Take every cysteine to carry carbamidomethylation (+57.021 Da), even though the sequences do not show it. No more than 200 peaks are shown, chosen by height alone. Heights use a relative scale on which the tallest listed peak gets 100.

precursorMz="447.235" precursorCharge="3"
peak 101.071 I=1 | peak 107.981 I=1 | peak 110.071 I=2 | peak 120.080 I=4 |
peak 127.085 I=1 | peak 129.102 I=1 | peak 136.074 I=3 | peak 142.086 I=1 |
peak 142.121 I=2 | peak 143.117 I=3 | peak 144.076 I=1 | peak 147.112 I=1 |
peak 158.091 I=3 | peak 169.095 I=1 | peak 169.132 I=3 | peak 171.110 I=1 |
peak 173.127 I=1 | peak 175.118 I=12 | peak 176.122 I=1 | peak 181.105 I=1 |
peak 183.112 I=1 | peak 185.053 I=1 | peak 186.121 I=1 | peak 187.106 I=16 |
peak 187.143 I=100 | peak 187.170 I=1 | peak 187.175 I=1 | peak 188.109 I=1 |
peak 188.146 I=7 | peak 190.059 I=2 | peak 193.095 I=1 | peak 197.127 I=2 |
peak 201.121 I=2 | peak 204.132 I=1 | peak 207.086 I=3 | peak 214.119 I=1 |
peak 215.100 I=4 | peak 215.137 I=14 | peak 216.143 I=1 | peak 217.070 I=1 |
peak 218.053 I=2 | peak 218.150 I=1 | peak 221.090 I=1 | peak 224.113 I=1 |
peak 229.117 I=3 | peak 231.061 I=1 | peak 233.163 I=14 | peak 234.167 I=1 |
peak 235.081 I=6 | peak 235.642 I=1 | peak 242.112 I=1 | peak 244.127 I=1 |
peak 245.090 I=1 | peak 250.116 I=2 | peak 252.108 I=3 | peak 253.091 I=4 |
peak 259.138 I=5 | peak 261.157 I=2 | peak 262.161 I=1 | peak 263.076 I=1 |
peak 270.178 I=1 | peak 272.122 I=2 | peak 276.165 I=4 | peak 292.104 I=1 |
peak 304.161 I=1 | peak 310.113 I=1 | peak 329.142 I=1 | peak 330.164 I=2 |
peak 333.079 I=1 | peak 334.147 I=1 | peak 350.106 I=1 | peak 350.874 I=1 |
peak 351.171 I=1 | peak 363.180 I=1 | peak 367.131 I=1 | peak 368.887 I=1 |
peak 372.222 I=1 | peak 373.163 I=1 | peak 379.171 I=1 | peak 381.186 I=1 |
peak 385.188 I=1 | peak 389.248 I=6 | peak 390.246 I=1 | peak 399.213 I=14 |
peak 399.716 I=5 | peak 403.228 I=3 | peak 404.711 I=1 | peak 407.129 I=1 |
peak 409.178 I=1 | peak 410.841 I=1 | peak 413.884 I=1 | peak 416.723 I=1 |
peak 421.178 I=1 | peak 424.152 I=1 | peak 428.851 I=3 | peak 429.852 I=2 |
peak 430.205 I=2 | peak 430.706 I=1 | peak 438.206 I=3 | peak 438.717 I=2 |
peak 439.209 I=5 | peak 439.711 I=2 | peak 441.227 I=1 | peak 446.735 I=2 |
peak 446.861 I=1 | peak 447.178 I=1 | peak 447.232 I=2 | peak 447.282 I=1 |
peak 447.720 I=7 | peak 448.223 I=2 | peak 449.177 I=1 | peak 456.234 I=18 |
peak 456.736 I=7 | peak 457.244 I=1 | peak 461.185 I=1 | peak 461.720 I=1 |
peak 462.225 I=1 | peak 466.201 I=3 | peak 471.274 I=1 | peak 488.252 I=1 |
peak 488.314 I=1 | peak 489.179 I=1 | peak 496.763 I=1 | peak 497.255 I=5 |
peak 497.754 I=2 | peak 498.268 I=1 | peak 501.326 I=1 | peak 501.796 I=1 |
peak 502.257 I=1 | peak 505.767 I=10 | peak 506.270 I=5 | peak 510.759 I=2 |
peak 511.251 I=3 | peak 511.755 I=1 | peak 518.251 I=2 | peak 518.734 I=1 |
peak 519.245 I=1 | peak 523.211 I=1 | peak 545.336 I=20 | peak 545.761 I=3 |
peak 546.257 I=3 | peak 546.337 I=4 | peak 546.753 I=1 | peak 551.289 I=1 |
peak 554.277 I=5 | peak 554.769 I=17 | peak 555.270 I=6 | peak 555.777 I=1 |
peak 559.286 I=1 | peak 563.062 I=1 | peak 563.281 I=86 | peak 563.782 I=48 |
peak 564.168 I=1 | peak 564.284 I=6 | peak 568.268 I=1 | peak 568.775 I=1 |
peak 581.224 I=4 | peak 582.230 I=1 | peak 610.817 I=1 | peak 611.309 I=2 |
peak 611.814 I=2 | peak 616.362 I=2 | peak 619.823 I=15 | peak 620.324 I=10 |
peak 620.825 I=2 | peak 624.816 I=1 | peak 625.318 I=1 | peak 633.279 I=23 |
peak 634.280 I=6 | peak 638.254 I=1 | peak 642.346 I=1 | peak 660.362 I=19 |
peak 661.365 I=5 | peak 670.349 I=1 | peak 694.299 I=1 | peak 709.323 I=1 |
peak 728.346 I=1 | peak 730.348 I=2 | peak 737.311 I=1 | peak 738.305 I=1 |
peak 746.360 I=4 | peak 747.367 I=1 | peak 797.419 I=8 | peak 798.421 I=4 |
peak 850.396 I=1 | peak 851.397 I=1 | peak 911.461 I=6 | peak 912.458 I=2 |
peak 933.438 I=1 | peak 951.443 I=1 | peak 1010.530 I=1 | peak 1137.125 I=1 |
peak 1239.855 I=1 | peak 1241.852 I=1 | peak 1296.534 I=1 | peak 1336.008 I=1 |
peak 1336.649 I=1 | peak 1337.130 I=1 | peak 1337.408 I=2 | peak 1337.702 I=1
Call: TLDVNHDGVITR 99%
PTMs: none; Molecular formula: C56H94N18O20; Calculated mass: 1338.6892 Da; Explained intensity: 72%; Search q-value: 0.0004; Species: Mytilus galloprovincialis; Observed mass: 1338.683 Da; Order taken from the database: none
Ion assignments: 175.118 = y1, 276.165 = y2, 389.248 = y3, 488.314 = y4, 545.336 = y5, 660.362 = y6, 797.419 = y7, 399.213 = y7^2, 911.461 = y8, 456.234 = y8^2, 1010.530 = y9, 505.767 = y9^2, 563.281 = y10^2, 619.823 = y11^2, 215.137 = b2, 330.164 = b3, 951.443 = b9, 158.091 = y1-17, 259.138 = y2-17, 372.222 = y3-17, 186.121 = y3-18^2, 642.346 = y6-18, 496.763 = y9-18^2, 497.255 = y9-17^2, 554.277 = y10-18^2, 554.769 = y10-17^2, 610.817 = y11-18^2, 611.309 = y11-17^2, 197.127 = b2-18, 933.438 = b9-18, 187.143 = a2, 441.227 = precursor-18^3, 447.232 = precursor^3, 670.349 = precursor^2, 187.106 = int. DV-28, 201.121 = int. LD-28, 214.119 = int. VN, 215.100 = int. DV, 224.113 = int. NH-28, 229.117 = int. LD, 252.108 = int. NH, 253.091 = int. HD, 270.178 = int. GVI, 272.122 = int. DGV, 310.113 = int. HDG, 329.142 = int. DVN, 367.131 = int. NHD, 409.178 = int. HDGV, 424.152 = int. NHDG, 466.201 = int. DVNH, 110.071 = imm. H, 176.122 = y1 isotope, 216.143 = b2 isotope, 399.716 = y7^2 isotope, 456.736 = y8^2 isotope, 497.754 = y9-17^2 isotope, 506.270 = y9^2 isotope, 546.337 = y5 isotope, 555.270 = y10-17^2 isotope, 555.777 = y10-17^2 2nd isotope, 563.782 = y10^2 isotope, 564.284 = y10^2 2nd isotope, 611.814 = y11-17^2 isotope, 620.324 = y11^2 isotope, 620.825 = y11^2 2nd isotope, 661.365 = y6 isotope, 798.421 = y7 isotope, 912.458 = y8 isotope

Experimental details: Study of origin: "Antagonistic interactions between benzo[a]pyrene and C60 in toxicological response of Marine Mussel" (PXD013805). Biological source: Mytilus galloprovincialis. Conditions of this sample: material: digestive gland. Digestion of the proteins employed trypsin. These spectra were measured on LTQ Orbitrap Velos.